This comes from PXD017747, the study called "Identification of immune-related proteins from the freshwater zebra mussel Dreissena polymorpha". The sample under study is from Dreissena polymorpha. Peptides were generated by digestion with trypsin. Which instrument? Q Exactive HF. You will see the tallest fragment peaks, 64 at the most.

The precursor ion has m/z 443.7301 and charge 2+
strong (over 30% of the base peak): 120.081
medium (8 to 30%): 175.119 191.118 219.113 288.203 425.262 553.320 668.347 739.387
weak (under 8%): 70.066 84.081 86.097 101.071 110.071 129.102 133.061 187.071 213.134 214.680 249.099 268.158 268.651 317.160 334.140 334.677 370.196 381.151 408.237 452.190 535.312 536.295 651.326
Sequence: FADQHIR
Assignment confidence: confident, 99%
Modified residues: none
Explained intensity: 90%
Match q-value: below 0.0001
Source protein: Uncharacterized protein (DPMN_118122, A0A9D4JN80)
Protein positions: 2657-2663
Taxon: Dreissena polymorpha
Measured neutral mass: 885.446 Da
Fragment ions: imm L/I (86.097), imm Q (101.071), imm H (110.071), imm F (120.081), y1 (175.119), int(AD) (187.071), a2 (191.118), b2 (219.113), y4-NH3++ (268.651), y2 (288.203), b3 (334.140), y5++ (334.677), y6++ (370.196), int(DQH) (381.151), y3-NH3 (408.237), y3 (425.262), int(ADQH) (452.190), y4-H2O (535.312), y4-NH3 (536.295), y4 (553.320), y5-NH3 (651.326), y5 (668.347), y6 (739.387)